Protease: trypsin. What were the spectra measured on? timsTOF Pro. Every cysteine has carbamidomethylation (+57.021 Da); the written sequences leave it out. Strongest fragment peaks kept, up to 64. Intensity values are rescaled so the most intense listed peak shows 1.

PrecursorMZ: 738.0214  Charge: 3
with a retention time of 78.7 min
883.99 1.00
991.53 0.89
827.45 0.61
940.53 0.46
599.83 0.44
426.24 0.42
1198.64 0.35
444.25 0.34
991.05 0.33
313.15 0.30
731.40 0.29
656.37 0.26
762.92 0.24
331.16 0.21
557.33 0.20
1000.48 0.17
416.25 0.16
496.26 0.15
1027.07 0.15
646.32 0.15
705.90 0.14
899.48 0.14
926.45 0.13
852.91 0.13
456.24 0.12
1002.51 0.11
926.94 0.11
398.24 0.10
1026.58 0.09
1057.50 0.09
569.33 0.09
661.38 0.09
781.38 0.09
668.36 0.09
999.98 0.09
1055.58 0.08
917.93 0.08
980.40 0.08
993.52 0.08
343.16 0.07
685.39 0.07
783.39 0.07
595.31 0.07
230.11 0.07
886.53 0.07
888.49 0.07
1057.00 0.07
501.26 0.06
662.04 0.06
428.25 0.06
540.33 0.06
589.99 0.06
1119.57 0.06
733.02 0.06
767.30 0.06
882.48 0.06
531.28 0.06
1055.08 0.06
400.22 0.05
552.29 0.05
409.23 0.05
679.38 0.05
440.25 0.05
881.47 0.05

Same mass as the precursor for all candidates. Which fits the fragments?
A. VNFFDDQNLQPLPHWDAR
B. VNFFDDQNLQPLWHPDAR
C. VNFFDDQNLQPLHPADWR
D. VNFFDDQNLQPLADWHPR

Candidate D.

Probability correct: 0.99
Annotation: y(3) = 409.23, y(8)²⁺ = 496.26, y(4) = 595.31, y(6) = 781.38, y(14)²⁺ = 852.91, y(15)-NH3²⁺ = 917.93, y(15)²⁺ = 926.45, b(8) = 980.40, y(8) = 991.53, y(16)²⁺ = 999.98, y(16)²⁺ iso1 = 1000.48, y(17)²⁺ = 1057.00, y(17)²⁺ iso1 = 1057.50, y(9) = 1119.57